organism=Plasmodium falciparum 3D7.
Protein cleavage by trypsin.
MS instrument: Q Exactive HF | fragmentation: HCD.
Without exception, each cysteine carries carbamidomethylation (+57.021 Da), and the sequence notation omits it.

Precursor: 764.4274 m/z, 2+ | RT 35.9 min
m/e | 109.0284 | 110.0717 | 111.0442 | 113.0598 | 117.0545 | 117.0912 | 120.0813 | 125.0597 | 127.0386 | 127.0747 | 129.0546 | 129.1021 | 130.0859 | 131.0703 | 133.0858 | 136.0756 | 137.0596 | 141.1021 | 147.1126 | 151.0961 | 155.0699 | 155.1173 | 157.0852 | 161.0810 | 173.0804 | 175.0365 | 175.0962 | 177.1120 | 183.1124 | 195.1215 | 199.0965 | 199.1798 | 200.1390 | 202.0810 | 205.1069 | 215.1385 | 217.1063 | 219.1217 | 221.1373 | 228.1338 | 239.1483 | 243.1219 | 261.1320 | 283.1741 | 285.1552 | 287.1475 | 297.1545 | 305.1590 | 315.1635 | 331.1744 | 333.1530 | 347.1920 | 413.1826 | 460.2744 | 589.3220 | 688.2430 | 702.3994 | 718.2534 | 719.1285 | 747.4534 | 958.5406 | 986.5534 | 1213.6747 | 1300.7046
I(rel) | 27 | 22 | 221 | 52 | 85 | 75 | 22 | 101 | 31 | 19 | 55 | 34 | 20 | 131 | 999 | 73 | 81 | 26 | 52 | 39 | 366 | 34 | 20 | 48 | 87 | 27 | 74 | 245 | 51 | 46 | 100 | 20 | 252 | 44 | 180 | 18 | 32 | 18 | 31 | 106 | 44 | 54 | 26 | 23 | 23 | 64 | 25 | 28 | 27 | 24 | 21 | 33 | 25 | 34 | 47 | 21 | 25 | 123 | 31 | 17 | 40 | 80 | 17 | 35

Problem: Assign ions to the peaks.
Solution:
- y1 +K, 147.1126
- y3 +AE, 347.1920
- y4 +I, 460.2744
- y5 +E, 589.3220
- y6 +I, 702.3994
- y9 +GNL, 986.5534
- y11 +NI, 1213.6747
- y12 +S, 1300.7046
- b2 +NI, 228.1338
- b3 +S, 315.1635
- y1-18, 129.1021
- y1-17, 130.0859
- b3-18, 297.1545
- a2, 200.1390

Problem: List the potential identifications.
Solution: NISNIGNLIEIAEK, strong

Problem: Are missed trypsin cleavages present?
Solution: Zero missed sites.